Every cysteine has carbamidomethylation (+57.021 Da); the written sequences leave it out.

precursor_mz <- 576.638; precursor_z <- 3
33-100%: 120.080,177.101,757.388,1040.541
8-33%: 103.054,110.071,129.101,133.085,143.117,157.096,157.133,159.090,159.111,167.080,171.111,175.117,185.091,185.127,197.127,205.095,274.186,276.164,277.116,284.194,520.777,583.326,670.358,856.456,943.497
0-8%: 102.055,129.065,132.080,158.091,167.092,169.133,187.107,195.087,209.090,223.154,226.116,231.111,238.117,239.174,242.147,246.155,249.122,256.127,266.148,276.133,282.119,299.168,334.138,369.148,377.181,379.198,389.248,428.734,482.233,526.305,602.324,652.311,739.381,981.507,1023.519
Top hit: LGLAGFEPSVSSGHLTR (prob. 0.99)
Formula: C76H122N22O24
Calculated monoisotopic mass: 1726.9002 Da
Bond coverage: 11 of 16
Protein match: Hydrogenase (SCO1073, Q9K426)
Protein positions: 249-265
Species: Streptomyces coelicolor
Measured neutral mass: 1726.892 Da
Identified fragments: 120.080 = imm. F | 1040.541 = y10 | 757.388 = y7 | 177.101 = internal-GF-CO | 171.111 = b2 | 143.117 = a2 | 110.071 = imm. H | 520.777 = y10++ | 175.117 = y1 | 167.080 = internal-PS-H2O | 670.358 = y6 | 205.095 = internal-GF | 856.456 = y8 | 185.091 = internal-PS | 284.194 = b3 | 159.111 = internal-SV-CO | 157.133 = internal-LA-CO | 157.096 = internal-PS-CO | 185.127 = internal-LA | 583.326 = y5 | 277.116 = internal-FE | 276.164 = y2 | 1023.519 = y10-NH3 | 242.147 = internal-GLA | 389.248 = y3 | 187.107 = internal-SV | 102.055 = imm. E | 526.305 = y4 | 276.133 = internal-AGF | 158.091 = y1-NH3 | 334.138 = internal-GFE | 167.092 = internal-GH-CO | 129.065 = internal-AG | 369.148 = internal-SSGH | 249.122 = internal-FE-CO | 379.198 = y7++ | 739.381 = y7-H2O | 195.087 = internal-GH | 299.168 = internal-GLAG | 282.119 = internal-SGH | 428.734 = y8++

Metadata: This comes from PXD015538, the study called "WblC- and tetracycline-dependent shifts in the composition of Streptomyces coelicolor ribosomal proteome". The biological material was derived from Streptomyces coelicolor A3(2). Sample details: strain: A3(2); material: 70S ribosome fraction; genotype: wild type; treatment: untreated. The digest was prepared with trypsin. Instrument = Q Exactive; fragmentation = HCD.